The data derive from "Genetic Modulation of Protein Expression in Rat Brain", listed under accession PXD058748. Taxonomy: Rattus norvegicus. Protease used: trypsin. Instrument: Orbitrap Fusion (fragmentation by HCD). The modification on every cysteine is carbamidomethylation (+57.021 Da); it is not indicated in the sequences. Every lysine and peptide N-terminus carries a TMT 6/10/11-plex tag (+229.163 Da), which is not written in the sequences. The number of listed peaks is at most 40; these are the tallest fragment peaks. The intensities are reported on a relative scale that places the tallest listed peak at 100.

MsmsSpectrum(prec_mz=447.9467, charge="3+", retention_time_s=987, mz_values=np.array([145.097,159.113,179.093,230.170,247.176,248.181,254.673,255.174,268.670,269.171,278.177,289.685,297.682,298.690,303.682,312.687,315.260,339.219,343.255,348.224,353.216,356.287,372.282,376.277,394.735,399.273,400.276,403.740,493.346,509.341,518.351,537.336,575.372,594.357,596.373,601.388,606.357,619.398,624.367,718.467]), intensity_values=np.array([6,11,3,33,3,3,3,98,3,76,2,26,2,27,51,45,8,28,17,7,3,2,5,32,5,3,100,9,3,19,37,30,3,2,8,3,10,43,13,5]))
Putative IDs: {"LGHSVTAAK": "near certain"}
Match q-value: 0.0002
Protein's organism: Rattus norvegicus
Neutral mass: 1340.818 Da
Order taken from the database: none
Peak annotations:
m/z 400.276: b2
m/z 269.171: b3^2
m/z 303.682: b4-H2O^2
m/z 312.687: b4^2
m/z 619.398: y4
m/z 518.351: y3
m/z 230.170: cleaved tag
m/z 376.277: y1
m/z 537.336: b3
m/z 509.341: a3
m/z 343.255: b1
m/z 624.367: b4
m/z 606.357: b4-H2O
m/z 403.740: b6-H2O^2
m/z 315.260: a1
m/z 596.373: a4
m/z 372.282: a2
m/z 718.467: y5
m/z 353.216: b5-H2O^2
m/z 601.388: y4-H2O